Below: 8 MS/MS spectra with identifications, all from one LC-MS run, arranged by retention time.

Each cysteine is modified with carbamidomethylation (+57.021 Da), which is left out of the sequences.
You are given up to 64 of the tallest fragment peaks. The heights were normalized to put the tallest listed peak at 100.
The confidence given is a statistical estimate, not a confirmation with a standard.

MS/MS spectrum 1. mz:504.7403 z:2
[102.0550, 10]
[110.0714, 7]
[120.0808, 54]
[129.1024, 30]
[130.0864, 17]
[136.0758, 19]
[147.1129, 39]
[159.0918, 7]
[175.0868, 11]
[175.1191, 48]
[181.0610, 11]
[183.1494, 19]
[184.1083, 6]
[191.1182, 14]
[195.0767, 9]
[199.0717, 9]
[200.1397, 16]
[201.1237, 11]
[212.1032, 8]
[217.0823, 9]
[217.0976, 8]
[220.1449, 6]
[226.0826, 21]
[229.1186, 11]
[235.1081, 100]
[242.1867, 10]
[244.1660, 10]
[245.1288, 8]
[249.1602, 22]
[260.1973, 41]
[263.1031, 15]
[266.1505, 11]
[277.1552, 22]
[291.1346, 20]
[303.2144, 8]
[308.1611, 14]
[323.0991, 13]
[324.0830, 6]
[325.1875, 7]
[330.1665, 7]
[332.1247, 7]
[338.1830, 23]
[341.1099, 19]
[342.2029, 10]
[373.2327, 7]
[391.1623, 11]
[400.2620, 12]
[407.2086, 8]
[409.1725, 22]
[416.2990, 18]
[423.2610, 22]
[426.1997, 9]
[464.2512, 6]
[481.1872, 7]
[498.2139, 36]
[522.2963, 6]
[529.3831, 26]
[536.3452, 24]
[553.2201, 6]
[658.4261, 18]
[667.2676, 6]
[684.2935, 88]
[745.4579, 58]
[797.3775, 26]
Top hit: NPIWCYR
Probability: 99%
Molecular formula: C46H65N13O11S | Error: +1.3 ppm | Source protein: Tetratricopeptide repeat protein (HMPREF0397_1750, D5REW5)
Ions assigned:
  684.2935 y4
  175.1191 y1
  498.2139 y3
  797.3775 y5
  338.1830 y2
  136.0758 Imm-Y
  308.1611 b3-NH3
  195.0767 b2-NH3
  212.1032 b2
  159.0918 Imm-W
  325.1875 b3
  481.1872 y3-NH3
  184.1083 a2
  667.2676 y4-NH3

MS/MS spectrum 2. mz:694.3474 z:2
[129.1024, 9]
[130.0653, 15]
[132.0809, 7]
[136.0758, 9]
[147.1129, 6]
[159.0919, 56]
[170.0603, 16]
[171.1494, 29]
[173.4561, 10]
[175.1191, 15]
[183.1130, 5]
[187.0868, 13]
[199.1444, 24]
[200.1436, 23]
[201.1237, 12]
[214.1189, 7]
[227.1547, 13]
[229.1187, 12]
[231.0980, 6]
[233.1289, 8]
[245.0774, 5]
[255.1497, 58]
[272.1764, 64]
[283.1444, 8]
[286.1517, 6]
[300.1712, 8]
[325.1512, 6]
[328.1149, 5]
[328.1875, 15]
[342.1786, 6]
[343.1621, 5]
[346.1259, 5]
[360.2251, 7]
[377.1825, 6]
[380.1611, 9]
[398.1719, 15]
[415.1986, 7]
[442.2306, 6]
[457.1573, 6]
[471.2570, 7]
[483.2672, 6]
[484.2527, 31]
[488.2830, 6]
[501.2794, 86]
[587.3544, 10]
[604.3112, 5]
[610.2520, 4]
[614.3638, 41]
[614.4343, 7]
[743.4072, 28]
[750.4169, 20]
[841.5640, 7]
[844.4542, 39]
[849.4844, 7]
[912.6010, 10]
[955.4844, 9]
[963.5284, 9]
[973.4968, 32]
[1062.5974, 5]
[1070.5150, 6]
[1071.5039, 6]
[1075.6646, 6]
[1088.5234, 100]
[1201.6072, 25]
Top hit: WLDETEIPTQR
Probability: 99%
Molecular formula: C61H94N16O21 | Error: +1.7 ppm | Source protein: Enoyl-CoA hydratase/isomerase family protein (HMPREF0397_1423, D5RDY8)
Ions assigned:
  1088.5234 y9
  501.2794 y4
  272.1764 a2
  159.0919 Imm-W
  614.3638 y5
  844.4542 y7
  973.4968 y8
  484.2527 y4-NH3
  743.4072 y6
  1201.6072 y10
  175.1191 y1
  201.1237 int. LD-CO
  229.1187 int. LD
  955.4844 y8-H2O
  300.1712 b2
  415.1986 b3
  1071.5039 y9-NH3
  1070.5150 y9-H2O
  231.0980 int. ET
  483.2672 y4-H2O
  286.1517 y2-NH3
  245.0774 int. DE
  328.1149 int. DET-H2O
  346.1259 int. DET

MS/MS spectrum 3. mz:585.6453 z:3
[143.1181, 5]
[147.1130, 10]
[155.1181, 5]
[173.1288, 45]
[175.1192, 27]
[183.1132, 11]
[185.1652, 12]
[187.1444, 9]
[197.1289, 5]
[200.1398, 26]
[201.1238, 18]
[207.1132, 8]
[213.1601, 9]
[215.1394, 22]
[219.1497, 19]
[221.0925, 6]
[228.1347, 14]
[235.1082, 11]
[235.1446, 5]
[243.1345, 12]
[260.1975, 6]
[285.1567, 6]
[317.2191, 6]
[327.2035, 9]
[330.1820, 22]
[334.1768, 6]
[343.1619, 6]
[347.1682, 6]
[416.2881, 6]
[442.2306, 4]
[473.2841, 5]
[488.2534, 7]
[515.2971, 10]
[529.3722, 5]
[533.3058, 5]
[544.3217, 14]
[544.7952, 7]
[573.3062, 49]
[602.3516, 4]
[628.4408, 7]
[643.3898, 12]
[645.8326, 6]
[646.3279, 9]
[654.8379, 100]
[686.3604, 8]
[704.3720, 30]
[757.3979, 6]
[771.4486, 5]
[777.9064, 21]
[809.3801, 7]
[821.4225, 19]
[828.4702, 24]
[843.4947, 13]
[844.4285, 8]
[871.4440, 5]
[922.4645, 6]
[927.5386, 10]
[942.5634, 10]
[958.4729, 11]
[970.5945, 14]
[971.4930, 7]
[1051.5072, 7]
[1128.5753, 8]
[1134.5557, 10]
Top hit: LSFVYGLNSASLRGDR
Probability: 99%
Molecular formula: C77H123N23O24 | Error: +1.7 ppm | Source protein: Phospholipase, patatin family (HMPREF0397_1968, D5RFI3)
Ions assigned:
  654.8379 y12^2+
  573.3062 y11^2+
  173.1288 a2
  704.3720 y13^2+
  175.1192 y1
  330.1820 b3-H2O
  777.9064 y14^2+
  821.4225 y15^2+
  201.1238 b2
  243.1345 y4-H2O^2+
  958.4729 y9-NH3
  183.1132 b2-H2O
  235.1082 int. SF
  646.3279 y12-NH3^2+
  207.1132 int. SF-CO
  1128.5753 y11-NH3
  686.3604 y6-NH3
  844.4285 y8-NH3
  544.7952 y10^2+
  488.2534 y9^2+
  285.1567 int. GLN
  334.1768 int. SFV
  221.0925 int. YG
  645.8326 y12-H2O^2+
  757.3979 y7-NH3
  347.1682 y3
Another precursor seems to contribute: NLVLQNIDLK [z=2] - y1 147.1130, b2 228.1347, y2 260.1975, b3 327.2035, y5 602.3516, y7 843.4947, y8 942.5634

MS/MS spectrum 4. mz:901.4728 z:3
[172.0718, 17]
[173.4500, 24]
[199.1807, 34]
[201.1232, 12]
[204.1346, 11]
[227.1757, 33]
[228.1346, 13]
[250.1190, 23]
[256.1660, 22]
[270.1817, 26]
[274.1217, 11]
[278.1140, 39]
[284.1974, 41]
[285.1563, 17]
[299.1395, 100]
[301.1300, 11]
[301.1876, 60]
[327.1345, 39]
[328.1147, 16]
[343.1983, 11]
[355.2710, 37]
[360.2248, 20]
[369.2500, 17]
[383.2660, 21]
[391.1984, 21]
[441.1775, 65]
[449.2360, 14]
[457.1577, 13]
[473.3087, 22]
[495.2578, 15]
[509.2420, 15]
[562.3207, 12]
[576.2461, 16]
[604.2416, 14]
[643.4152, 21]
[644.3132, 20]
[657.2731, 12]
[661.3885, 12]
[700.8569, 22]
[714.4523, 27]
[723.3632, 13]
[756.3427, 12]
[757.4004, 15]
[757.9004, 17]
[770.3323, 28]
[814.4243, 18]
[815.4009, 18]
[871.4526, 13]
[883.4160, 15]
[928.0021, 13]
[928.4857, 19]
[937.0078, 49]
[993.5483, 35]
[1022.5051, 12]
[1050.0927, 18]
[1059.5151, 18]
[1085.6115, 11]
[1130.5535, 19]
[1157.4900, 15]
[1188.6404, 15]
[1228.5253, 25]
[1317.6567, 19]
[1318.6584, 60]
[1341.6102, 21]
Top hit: YYNYLIGHNSRLDELHAGILNVK
Probability: 90%
Molecular formula: C123H188N34O35 | Error: -0.4 ppm | Source protein: DegT/DnrJ/EryC1/StrS aminotransferase family protein (degT, D5RFH1)
Ions assigned:
  299.1395 a2
  441.1775 b3
  937.0078 y17^2+
  284.1974 int. LIG
  327.1345 b2
  993.5483 y18^2+
  714.4523 y7
  473.3087 y4
  643.4152 y6
  391.1984 int. NYL
  360.2248 y3
  928.4857 y17-NH3^2+
  1050.0927 y19^2+
  576.2461 a4
  1188.6404 y21^2+
  604.2416 b4
  928.0021 y17-H2O^2+
  343.1983 y3-NH3

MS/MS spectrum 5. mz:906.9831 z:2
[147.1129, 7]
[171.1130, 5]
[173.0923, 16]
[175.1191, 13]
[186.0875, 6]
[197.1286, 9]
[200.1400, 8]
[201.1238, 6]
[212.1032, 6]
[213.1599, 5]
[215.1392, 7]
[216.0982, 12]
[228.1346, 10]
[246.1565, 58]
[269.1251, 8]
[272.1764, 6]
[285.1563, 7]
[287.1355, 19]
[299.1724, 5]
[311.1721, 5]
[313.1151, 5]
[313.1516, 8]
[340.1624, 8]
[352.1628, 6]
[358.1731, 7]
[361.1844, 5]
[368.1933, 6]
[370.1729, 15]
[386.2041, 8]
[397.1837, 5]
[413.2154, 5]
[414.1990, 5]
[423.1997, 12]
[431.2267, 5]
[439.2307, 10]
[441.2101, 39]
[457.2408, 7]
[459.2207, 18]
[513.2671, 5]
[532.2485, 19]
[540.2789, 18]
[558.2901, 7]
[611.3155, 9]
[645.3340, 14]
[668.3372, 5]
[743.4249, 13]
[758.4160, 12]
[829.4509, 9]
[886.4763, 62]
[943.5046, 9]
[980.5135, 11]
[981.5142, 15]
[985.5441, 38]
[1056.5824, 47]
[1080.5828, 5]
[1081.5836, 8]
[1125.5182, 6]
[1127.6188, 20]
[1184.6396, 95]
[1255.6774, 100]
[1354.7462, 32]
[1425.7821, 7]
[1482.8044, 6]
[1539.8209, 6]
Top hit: TATGGAVAGAAVGALLGNDAR
Probability: 99%
Molecular formula: C75H129N25O27 | Error: +1.5 ppm | Source protein: YMGG-like Gly-zipper domain-containing protein (HMPREF0397_0433, D5RB48)
Ions assigned:
  1255.6774 y14
  1184.6396 y13
  886.4763 y9
  246.1565 y2
  1056.5824 y11
  441.2101 b6-H2O
  985.5441 y10
  1354.7462 y15
  1127.6188 y12
  287.1355 int. ATGG
  532.2485 y5
  540.2789 b7-H2O
  459.2207 b6
  173.0923 b2
  370.1729 b5-H2O
  645.3340 y6
  175.1191 y1
  758.4160 y7
  216.0982 int. TGG
  228.1346 int. GAV
  611.3155 b8-H2O
  829.4509 y8
  313.1516 b4-H2O
  558.2901 b7
  1425.7821 y16
  285.1563 int. LGN
  1482.8044 y17
  1539.8209 y18
  186.0875 int. GGA
  361.1844 y3
  299.1724 int. GAVA
  431.2267 a6
  668.3372 b9-H2O
  171.1130 int. AV

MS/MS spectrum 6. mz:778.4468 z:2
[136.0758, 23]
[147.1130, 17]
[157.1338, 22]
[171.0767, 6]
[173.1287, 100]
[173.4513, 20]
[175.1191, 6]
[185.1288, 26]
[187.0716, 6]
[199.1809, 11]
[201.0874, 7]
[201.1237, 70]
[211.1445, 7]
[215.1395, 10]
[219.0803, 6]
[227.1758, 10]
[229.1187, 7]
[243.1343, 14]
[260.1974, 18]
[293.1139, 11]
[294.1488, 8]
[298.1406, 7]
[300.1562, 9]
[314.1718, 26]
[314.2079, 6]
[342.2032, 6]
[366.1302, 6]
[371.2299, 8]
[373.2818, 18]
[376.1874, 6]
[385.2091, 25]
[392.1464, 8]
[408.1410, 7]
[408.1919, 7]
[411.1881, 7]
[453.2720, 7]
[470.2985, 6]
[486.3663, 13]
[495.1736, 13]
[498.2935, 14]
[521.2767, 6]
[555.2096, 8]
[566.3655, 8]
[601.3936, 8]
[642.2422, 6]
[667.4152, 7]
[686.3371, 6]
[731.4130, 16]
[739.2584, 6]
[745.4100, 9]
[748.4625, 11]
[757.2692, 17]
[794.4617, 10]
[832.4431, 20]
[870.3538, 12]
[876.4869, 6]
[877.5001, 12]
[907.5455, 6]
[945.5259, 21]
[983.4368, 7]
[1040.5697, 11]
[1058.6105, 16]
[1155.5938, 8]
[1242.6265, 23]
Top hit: ALEALILSGALDEIK
Probability: 90%
Molecular formula: C70H122N16O23 | Error: -5.0 ppm | Source protein: DNA-directed DNA polymerase (dnaE, D5RAV6)
Ions assigned:
  314.1718 b3
  185.1288 b2
  385.2091 b4
  157.1338 a2
  945.5259 y9
  832.4431 y8
  260.1974 y2
  147.1130 y1
  1058.6105 y10
  498.2935 b5
  745.4100 y7
  300.1562 int. ALD
  371.2299 y3-H2O
  470.2985 a5
Another precursor seems to contribute: SLISDYEFDILLK [z=2] - b2 201.1237, b3 314.2079, y3 373.2818, y4 486.3663, y5 601.3936, y6 748.4625, y7 877.5001, y8 1040.5697, y9 1155.5938, y10 1242.6265

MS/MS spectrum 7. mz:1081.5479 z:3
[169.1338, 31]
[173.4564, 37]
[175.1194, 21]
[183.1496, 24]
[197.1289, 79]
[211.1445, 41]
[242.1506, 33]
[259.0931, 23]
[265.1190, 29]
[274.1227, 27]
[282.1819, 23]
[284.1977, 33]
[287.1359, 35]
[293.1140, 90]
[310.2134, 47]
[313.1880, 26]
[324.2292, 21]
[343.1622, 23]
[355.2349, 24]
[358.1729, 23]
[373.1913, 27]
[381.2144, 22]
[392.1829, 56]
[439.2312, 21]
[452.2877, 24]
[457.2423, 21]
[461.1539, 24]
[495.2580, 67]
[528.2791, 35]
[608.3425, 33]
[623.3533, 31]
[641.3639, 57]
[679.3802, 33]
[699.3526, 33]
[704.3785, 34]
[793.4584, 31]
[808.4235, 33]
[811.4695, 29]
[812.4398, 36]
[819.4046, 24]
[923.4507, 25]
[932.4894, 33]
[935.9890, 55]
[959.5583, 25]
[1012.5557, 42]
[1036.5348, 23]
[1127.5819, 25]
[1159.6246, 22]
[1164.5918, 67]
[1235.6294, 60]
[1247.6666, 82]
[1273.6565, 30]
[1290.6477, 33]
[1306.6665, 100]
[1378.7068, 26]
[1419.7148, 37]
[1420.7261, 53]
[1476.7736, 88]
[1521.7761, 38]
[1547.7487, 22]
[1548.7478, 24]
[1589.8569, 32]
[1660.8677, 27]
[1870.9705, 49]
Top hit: SDEEFLDNLPVIPLLQEYDTVLSHSNVR
Probability: 90%
Molecular formula: C144H224N36O49 | Error: +2.3 ppm | Source protein: ABC transporter, substrate-binding protein, family 5 (oppA2, D5RBS0)
Ions assigned:
  935.9890 y16^2+
  1870.9705 y16
  1012.5557 y9
  812.4398 y7
  1290.6477 y11
  699.3526 y6
  1127.5819 y10
  461.1539 b4
  1548.7478 y13 13C
  1547.7487 y13
  175.1194 y1

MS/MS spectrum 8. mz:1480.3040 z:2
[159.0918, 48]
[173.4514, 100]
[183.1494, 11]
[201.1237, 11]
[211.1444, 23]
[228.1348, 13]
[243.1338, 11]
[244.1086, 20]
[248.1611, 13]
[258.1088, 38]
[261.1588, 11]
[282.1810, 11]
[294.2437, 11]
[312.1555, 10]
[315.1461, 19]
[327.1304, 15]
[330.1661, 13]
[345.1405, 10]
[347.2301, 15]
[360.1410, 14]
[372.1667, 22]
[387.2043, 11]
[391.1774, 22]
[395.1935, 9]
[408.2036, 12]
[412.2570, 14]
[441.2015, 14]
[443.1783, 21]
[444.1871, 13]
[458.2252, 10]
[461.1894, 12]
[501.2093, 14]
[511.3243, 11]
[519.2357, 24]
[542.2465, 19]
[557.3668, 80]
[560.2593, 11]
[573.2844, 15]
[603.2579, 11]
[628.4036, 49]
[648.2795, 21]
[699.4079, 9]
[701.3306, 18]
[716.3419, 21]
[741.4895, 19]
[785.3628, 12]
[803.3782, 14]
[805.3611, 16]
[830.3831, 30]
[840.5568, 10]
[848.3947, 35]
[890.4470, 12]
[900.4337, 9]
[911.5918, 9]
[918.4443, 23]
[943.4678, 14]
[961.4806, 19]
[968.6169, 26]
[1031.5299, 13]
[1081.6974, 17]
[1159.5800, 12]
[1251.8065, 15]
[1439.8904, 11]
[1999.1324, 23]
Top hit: FGWQESLIPMMTVSTGIIGAVIAPLVTK
Probability: 99%
Molecular formula: C137H223N31O37S2 | Error: -0.9 ppm | Source protein: LrgB-like protein (lrgB, D5REK9)
Ions assigned:
  557.3668 y5
  628.4036 y6
  159.0918 Imm-W
  258.1088 int. QE
  848.3947 b7
  830.3831 b7-H2O
  968.6169 y10
  519.2357 b4
  1999.1324 y20
  211.1444 int. IP
  372.1667 int. GWQ
  391.1774 b3
  648.2795 b5
  244.1086 int. GW
  315.1461 int. WQ
  961.4806 b8
  741.4895 y7
  1081.6974 y11
  1251.8065 y13
  347.2301 y3
  327.1304 int. QES-H2O
  360.1410 int. PMM
  943.4678 b8-H2O
  501.2093 int. GWQE
  330.1661 int. ESL
  228.1348 int. GAV
  248.1611 y2
  444.1871 int. WQE
  461.1894 int. PMMT
  201.1237 int. SL
  1439.8904 y15
  560.2593 int. PMMTV
  183.1494 int. IP-CO
  282.1810 int. IAP
  840.5568 y8
  312.1555 int. ESL-H2O
  345.1405 int. QES
  458.2252 int. QESL
  911.5918 y9

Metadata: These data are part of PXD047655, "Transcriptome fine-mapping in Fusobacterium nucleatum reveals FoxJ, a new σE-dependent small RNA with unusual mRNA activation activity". Species sampled: Fusobacterium nucleatum subsp. nucleatum ATCC 23726. The sample: strain: ATCC 23726; material: cells; genome: NZ_CP028109.1. Digestion enzyme: trypsin. The peptide ions were fragmented by HCD; the mass spectrometer was Orbitrap Fusion.